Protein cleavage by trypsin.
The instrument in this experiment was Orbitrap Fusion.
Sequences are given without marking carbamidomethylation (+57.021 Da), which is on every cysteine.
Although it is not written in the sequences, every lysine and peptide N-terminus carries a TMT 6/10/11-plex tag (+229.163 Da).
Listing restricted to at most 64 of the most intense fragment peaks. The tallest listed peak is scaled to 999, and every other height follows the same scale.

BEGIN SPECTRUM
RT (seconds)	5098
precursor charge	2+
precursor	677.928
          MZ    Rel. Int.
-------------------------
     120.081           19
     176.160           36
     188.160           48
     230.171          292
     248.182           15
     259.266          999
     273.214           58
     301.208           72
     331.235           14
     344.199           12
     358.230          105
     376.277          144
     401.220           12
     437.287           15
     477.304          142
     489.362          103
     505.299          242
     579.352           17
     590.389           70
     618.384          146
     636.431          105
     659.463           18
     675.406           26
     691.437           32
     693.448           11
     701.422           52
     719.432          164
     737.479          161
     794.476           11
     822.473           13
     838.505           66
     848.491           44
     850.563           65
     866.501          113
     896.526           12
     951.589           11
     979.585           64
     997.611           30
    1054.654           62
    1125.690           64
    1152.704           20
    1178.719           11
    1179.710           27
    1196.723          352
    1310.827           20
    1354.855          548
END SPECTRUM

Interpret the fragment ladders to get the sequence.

The precursor's neutral mass is 1353.841 Da, given m/z 677.928 and charge 2+.

y series (read from the C-terminus; start 19.018, water plus a proton):
y1 376.277: +357.259 = K(+229.16)
y2 489.362: +113.085 = L/I
y3 636.431: +147.069 = F
y4 737.479: +101.048 = T
y5 850.563: +113.084 = L/I
y7 1054.654: +204.091 = a gap, perhaps F + G
Spacing between the final y ion and MH+: 300.19 = A with the terminal +229.16

The b ions, taken from the N-terminus, build up from a proton (1.007):
b1 301.208: +300.201 = A with the terminal +229.16
b2 358.230: +57.022 = G
b3 505.299: +147.069 = F
b4 618.384: +113.085 = L/I
b5 719.432: +101.048 = T
b6 866.501: +147.069 = F
b7 979.585: +113.084 = L/I
Between the last b ion and the whole peptide (MH+ - H2O): 357.25 = K(+229.16)

Match: AGFITFLK, calculated mass 1353.843 Da. Caveat: nothing in these steps tells L from I.

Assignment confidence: very high
Fragment matches:
1354.855 → parent
230.171 → cleaved tag
505.299 → b3
719.432 → b5
737.479 → y4
618.384 → b4
376.277 → y1
477.304 → a3
866.501 → b6
636.431 → y3
358.230 → b2
489.362 → y2
301.208 → b1
590.389 → a4
838.505 → a6
850.563 → y5
979.585 → b7
1054.654 → y7
273.214 → a1
701.422 → b5-H2O
848.491 → b6-H2O
691.437 → a5
120.081 → immonium F
951.589 → a7